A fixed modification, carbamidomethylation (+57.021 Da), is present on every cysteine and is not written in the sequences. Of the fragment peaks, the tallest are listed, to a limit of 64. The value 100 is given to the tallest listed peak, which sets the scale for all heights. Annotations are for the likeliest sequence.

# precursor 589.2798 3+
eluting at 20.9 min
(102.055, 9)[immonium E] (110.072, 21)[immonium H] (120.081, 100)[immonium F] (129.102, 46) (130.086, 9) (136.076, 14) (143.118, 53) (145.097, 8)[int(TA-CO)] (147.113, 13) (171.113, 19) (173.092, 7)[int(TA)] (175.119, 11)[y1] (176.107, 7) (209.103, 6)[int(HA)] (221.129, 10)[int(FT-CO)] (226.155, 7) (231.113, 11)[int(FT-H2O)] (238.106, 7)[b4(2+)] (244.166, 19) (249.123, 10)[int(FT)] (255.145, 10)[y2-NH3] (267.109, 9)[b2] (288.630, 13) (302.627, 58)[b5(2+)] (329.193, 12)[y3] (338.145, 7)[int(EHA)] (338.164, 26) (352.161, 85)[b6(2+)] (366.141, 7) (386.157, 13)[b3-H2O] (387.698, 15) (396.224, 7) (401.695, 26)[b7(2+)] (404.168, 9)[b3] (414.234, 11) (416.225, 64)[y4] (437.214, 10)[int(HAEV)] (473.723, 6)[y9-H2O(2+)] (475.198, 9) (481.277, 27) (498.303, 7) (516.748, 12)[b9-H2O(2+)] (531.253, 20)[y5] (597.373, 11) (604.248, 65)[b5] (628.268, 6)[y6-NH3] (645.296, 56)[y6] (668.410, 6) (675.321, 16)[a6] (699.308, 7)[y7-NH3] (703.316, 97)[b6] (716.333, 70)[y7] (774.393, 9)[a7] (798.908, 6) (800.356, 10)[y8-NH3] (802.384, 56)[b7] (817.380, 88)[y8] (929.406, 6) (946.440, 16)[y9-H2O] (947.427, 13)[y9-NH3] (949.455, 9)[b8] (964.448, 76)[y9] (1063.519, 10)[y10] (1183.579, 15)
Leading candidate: HEHAEVVFTANDSGPR
Probability: 0.99
Runners-up: nothing close
PTMs: none; Monoisotopic mass: 1764.8180 Da; Backbone bonds with an ion: 13 of 15; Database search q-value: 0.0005; Protein's organism: Homo sapiens

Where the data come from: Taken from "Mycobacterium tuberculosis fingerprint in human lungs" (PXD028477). Species listed for the study: Homo sapiens and Mycobacterium tuberculosis H37Rv. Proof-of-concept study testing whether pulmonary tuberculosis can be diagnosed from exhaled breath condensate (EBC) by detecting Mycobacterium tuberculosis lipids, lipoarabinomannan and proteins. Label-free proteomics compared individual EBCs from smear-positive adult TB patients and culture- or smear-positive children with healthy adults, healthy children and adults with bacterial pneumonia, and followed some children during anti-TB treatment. Sample conditions: material: exhaled breath condensate; extract: total protein, trypsin digest. The protein sample was treated with trypsin for digestion. The instrument in this experiment was Q Exactive HF-X.